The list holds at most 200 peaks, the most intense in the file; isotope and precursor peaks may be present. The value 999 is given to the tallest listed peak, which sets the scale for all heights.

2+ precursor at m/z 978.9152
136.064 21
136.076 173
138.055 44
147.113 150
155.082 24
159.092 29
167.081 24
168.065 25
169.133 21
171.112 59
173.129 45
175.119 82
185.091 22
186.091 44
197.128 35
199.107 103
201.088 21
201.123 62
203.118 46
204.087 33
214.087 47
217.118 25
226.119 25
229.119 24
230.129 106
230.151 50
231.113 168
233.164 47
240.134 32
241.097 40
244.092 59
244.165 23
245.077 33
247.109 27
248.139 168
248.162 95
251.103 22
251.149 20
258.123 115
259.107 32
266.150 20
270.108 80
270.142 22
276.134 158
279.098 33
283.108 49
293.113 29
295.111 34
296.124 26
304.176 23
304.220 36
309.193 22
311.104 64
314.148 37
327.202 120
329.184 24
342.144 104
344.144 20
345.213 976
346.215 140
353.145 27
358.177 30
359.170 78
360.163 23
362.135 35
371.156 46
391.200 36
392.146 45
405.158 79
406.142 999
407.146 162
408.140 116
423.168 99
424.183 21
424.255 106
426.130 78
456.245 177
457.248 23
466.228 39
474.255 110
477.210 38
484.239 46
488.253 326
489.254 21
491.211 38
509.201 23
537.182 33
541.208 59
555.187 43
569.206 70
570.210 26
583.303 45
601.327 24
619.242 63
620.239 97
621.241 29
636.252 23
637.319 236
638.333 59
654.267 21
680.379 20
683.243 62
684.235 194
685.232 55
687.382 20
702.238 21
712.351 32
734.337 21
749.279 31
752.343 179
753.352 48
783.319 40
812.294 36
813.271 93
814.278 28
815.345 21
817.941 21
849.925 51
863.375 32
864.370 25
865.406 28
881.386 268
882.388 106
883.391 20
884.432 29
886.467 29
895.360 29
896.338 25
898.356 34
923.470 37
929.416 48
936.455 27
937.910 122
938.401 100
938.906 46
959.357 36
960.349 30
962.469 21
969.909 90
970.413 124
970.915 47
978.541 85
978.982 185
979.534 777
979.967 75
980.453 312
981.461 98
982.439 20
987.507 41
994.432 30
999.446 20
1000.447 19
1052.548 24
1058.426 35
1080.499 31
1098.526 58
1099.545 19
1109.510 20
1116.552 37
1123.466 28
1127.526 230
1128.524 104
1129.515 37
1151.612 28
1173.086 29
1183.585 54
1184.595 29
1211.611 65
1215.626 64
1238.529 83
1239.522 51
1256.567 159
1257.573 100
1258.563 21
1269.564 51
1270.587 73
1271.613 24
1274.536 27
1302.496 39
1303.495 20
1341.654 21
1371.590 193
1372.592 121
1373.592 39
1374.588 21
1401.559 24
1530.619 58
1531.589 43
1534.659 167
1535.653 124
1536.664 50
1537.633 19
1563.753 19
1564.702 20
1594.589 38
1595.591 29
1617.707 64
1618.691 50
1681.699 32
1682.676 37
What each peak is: 136.076 [Imm-Y] | 147.113 [y1] | 171.112 [int. PT-CO] | 199.107 [int. PT] | 201.123 [int. VE-CO] | 229.119 [int. VE] | 230.151 [y2-H2O] | 245.077 [int. DE] | 248.139 [a2] | 248.162 [y2] | 251.103 [int. YD-CO] | 258.123 [b2-H2O] | 259.107 [b2-NH3] | 276.134 [b2] | 279.098 [int. YD] | 283.108 [int. M[+15.9949]Y-CO] | 293.113 [int. YE] | 295.111 [int. FM[+15.9949]] | 311.104 [int. M[+15.9949]Y] | 327.202 [y3-H2O] | 344.144 [int. VED] | 345.213 [y3] | 346.215 [y3 13C] | 359.170 [b3-CH4SO] | 392.146 [int. DEF] | 405.158 [b3-H2O] | 406.142 [b3-NH3] | 407.146 [b3-NH3 13C] | 408.140 [int. YDE] | 423.168 [b3] | 426.130 [int. M[+15.9949]YD] | 456.245 [y4-H2O] | 457.248 [y4-H2O 13C] | 474.255 [y4] | 491.211 [int. DEFV] | 537.182 [int. EDYE] | 569.206 [b4-NH3] | 570.210 [b4-NH3 13C] | 637.319 [y5] | 683.243 [b5-H2O] | 684.235 [b5-NH3] | 685.232 [b5-NH3 13C] | 734.337 [y6-H2O] | 752.343 [y6] | 753.352 [y6 13C] | 812.294 [b6-H2O] | 813.271 [b6-NH3] | 814.278 [b6-NH3 13C] | 863.375 [y7-H2O] | 881.386 [y7] | 882.388 [y7 13C] | 883.391 [y7 13C2] | 959.357 [b7-H2O] | 969.909 [precursor-H2O^2] | 970.413 [precursor-H2O^2 13C] | 970.915 [precursor-H2O^2 13C2] | 1058.426 [b8-H2O] | 1109.510 [y9-H2O] | 1127.526 [y9] | 1128.524 [y9 13C] | 1256.567 [y10] | 1257.573 [y10 13C] | 1302.496 [b10-H2O] | 1303.495 [b10-H2O 13C] | 1371.590 [y11] | 1372.592 [y11 13C] | 1373.592 [y11 13C2] | 1374.588 [y11 13C3] | 1534.659 [y12] | 1535.653 [y12 13C] | 1536.664 [y12 13C2] | 1594.589 [b12-H2O] | 1595.591 [b12-H2O 13C] | 1681.699 [y13]
What it could be:
- QFM[+15.9949]YDEFVEDYEPTK, 0.99
Molecular formula: C89H121N17O31S
Matched intensity: 55%
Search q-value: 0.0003
Termini: one end was not made by the enzyme
Order not fixed by the main ion series: Q1-F2, F7-V8

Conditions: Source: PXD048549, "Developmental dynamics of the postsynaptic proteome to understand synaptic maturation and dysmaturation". Organisms in this study: Callithrix jacchus and Mus musculus. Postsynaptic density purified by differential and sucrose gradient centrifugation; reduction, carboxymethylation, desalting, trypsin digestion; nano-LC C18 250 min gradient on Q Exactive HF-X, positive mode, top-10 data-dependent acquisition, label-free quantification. Experimental condition: health: normal; time: adult; extract: postsynaptic density fraction. Digested with trypsin. Run on Q Exactive HF-X, fragmented with HCD.